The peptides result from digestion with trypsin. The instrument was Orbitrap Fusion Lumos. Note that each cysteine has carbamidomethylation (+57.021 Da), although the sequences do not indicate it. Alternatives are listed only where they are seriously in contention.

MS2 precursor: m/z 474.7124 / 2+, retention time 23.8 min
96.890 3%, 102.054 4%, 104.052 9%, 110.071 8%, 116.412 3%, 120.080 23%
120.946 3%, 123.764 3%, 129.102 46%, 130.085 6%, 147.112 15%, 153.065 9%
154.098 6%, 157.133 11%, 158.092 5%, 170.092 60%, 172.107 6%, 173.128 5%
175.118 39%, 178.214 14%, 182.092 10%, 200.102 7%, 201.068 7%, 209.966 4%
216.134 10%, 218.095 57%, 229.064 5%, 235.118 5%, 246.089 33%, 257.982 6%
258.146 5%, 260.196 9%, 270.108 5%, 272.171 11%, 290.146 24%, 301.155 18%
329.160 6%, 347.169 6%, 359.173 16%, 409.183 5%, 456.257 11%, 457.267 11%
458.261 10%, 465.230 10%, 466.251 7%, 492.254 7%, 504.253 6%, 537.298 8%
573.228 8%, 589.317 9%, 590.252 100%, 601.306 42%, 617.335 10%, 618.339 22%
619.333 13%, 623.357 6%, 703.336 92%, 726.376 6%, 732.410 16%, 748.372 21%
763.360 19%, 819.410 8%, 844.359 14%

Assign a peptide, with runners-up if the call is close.
- NMIGQDDR (confidence 0.95)

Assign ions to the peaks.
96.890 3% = ?, 102.054 4% = ?, 104.052 9% = imm. M, 110.071 8% = ?, 116.412 3% = ?, 120.080 23% = ?
120.946 3% = ?, 123.764 3% = ?, 129.102 46% = ?, 130.085 6% = ?, 147.112 15% = ?, 153.065 9% = ?
154.098 6% = ?, 157.133 11% = ?, 158.092 5% = y1-NH3, 170.092 60% = ?, 172.107 6% = ?, 173.128 5% = ?
175.118 39% = y1, 178.214 14% = ?, 182.092 10% = ?, 200.102 7% = ?, 201.068 7% = ?, 209.966 4% = ?
216.134 10% = ?, 218.095 57% = a2, 229.064 5% = b2-NH3, 235.118 5% = ?, 246.089 33% = b2, 257.982 6% = ?
258.146 5% = ?, 260.196 9% = ?, 270.108 5% = ?, 272.171 11% = ?, 290.146 24% = y2, 301.155 18% = ?
329.160 6% = ?, 347.169 6% = ?, 359.173 16% = b3, 409.183 5% = ?, 456.257 11% = ?, 457.267 11% = ?
458.261 10% = ?, 465.230 10% = ?, 466.251 7% = ?, 492.254 7% = ?, 504.253 6% = ?, 537.298 8% = ?
573.228 8% = y5-NH3, 589.317 9% = ?, 590.252 100% = y5, 601.306 42% = ?, 617.335 10% = ?, 618.339 22% = ?
619.333 13% = ?, 623.357 6% = ?, 703.336 92% = y6, 726.376 6% = ?, 732.410 16% = ?, 748.372 21% = ?
763.360 19% = ?, 819.410 8% = ?, 844.359 14% = ?

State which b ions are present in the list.
b2 and b3.

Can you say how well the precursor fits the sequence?
Referenced to the computed m/z of 474.7138, the error is -3.0 ppm.

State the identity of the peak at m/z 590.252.
It is y5 at m/z 590.252: the last 5 residues (GQDDR), charge 1+.